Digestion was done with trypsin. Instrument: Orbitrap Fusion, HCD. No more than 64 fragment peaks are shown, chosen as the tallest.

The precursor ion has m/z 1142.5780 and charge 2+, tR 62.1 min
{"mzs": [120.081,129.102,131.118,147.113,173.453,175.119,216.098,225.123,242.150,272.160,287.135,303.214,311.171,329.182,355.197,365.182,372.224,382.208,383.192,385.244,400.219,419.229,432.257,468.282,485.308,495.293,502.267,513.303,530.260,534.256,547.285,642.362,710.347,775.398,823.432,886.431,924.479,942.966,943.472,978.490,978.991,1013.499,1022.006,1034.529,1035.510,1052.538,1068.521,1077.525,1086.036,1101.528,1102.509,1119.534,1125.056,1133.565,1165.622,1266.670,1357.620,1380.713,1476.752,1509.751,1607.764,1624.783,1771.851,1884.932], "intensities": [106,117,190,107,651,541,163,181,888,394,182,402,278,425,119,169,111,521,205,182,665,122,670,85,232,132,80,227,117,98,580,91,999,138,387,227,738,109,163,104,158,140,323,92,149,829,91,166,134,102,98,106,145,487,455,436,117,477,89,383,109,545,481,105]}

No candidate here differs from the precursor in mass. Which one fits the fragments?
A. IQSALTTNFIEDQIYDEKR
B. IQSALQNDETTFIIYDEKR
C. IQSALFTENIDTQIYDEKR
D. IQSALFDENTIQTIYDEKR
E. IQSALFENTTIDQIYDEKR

The answer is D, IQSALFDENTIQTIYDEKR. b and y ions matched to peaks: 17 for A, 17 for B, 19 for C, 26 for D and 18 for E.

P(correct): 99%
Assigned peaks:
- 120.08: immonium F
- 175.12: y1
- 216.10: int. QS
- 225.12: b2-NH3
- 242.15: b2
- 272.16: int. SAL
- 287.14: int. QSA
- 303.21: y2
- 311.17: b3-H2O
- 329.18: b3
- 372.22: a4
- 382.21: b4-H2O
- 383.19: b4-NH3
- 400.22: b4
- 419.23: int. SALF
- 432.26: y3
- 485.31: a5
- 495.29: b5-H2O
- 513.30: b5
- 530.26: y4-NH3
- 547.29: y4
- 642.36: b6-H2O
- 710.35: y5
- 775.40: b7
- 823.43: y6
- 886.43: y14²⁺
- 924.48: y7
- 942.97: y15²⁺
- 943.47: y15²⁺ 13C
- 978.49: y16²⁺
- 978.99: y16²⁺ 13C
- 1013.50: y17-NH3²⁺
- 1022.01: y17²⁺
- 1034.53: y8-H2O
- 1035.51: y8-NH3
- 1052.54: y8
- 1077.53: y18-NH3²⁺
- 1086.04: y18²⁺
- 1101.53: b10-H2O
- 1102.51: b10-NH3
- 1119.53: b10
- 1133.57: prec-H2O²⁺
- 1165.62: y9
- 1266.67: y10
- 1380.71: y11
- 1509.75: y12
- 1607.76: y13-NH3
- 1624.78: y13
- 1771.85: y14
- 1884.93: y15